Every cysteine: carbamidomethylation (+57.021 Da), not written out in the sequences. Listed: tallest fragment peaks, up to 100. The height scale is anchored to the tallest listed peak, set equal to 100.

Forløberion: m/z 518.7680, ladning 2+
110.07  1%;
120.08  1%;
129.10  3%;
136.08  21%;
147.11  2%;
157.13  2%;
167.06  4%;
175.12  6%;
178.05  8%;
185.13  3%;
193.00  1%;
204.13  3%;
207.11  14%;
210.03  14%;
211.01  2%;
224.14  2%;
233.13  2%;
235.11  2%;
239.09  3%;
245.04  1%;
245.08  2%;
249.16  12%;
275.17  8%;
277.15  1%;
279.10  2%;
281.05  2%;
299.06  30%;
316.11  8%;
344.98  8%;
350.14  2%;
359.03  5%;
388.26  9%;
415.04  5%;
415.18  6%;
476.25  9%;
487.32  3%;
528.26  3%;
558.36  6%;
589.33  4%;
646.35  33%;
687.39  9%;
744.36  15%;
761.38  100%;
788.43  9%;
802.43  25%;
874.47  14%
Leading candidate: AYDEAVLAGK
Chance of being right: 99%
Explained intensity: 30%
Neutral mass: 1035.521 Da
Order taken from the database: A1-Y2
Fragment annotation: y1 at 147.11, y2 at 204.13, y3 at 275.17, y4 at 388.26, y5 at 487.32, y6 at 558.36, y8 at 802.43, b2 at 235.11, b3 at 350.14, y1-H2O at 129.10, b7-H2O at 744.36, a2 at 207.11, int(DEA) at 316.11, int(DEAV) at 415.18, Imm-Y at 136.08

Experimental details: Sample from Chlamydomonas reinhardtii. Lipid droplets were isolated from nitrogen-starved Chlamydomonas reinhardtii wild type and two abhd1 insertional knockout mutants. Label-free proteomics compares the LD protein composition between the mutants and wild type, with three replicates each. Sample conditions: material: isolated lipid droplets; treatment: nitrogen starvation; genotype: wild type. Proteins were cut into peptides with trypsin. The instrument used was Q Exactive HF.